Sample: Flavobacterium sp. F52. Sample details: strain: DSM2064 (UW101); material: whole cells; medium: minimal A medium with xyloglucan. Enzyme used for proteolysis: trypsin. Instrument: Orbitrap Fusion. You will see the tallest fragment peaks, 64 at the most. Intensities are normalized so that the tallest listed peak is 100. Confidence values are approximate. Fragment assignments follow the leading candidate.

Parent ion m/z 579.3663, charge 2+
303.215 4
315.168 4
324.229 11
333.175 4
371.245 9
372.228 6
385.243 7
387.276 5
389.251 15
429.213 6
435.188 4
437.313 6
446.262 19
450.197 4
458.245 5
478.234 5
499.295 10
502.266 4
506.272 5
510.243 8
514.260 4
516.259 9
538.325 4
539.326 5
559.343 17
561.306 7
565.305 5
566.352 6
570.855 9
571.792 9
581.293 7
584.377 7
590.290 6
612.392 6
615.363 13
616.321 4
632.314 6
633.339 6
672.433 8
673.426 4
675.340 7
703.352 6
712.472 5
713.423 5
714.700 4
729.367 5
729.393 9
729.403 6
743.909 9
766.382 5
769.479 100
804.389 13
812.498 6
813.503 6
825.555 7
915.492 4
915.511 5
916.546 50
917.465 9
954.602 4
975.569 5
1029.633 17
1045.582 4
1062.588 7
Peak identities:
  333.18 y3
  446.26 y4
  559.34 y5
  672.43 y6
  769.48 y7
  385.24 y7²⁺
  916.55 y8
  1029.63 y9
  389.25 b3
  712.47 b6
  825.56 b7
  954.60 b8
  315.17 y3-H2O
  371.25 b3-H2O
  372.23 b3-NH3
  570.86 p-NH3²⁺
  324.23 int PII
  437.31 int PIIL
  566.35 int PIILE
Assignment: KLFPIILEGK
Posterior probability: 99%
PTMs: none | Molecular formula: C57H96N12O13 | Theoretical neutral mass: 1156.7220 Da | Precursor error: -3.4 ppm | Share of listed intensity explained: 52% | Backbone bonds with an ion: 8 of 9 | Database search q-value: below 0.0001 | Observed mass: 1156.718 Da | Stretches of unproven order: G9-K10